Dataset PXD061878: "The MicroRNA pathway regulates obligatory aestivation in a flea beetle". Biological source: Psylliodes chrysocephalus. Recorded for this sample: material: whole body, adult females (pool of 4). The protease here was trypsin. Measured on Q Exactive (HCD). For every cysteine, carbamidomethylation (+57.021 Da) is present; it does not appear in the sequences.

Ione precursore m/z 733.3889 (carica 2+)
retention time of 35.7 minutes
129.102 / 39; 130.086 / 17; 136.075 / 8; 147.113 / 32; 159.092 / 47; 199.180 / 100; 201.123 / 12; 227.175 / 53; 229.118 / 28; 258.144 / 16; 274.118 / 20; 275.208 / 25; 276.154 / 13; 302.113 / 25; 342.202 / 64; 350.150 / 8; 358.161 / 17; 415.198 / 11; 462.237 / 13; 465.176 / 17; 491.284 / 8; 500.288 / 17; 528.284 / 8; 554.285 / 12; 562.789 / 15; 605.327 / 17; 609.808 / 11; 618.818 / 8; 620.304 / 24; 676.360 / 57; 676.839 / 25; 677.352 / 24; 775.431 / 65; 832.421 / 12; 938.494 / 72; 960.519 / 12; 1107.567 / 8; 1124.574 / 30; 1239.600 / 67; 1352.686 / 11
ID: ILDWYVANTDKK
Confidence in the match: very high, 99%
Molecular formula: C68H104N16O20; Calculated monoisotopic mass: 1464.7613 Da; Share of listed intensity explained: 86%; Bonds covered: 10 of 11; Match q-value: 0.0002; Precursor neutral mass: 1464.763 Da; Order not shown by the fragments: T9-D10
Explained peaks:
- 199.180: a2
- 938.494: y8
- 1239.600: y10
- 775.431: y7
- 342.202: b3
- 676.360: y6
- 227.175: b2
- 159.092: imm. W
- 129.102: y1-H2O
- 147.113: y1
- 1124.574: y9
- 229.118: internal LD
- 676.839: y11^2+
- 302.113: internal DW
- 275.208: y2
- 620.304: y10^2+
- 274.118: internal DW-CO
- 130.086: y1-NH3
- 465.176: internal DWY
- 605.327: y5
- 500.288: a4
- 562.789: y9^2+
- 201.123: internal LD-CO
- 1352.686: y11
- 415.198: internal LDW
- 350.150: internal WY
- 491.284: y4
- 528.284: b4
- 136.075: imm. Y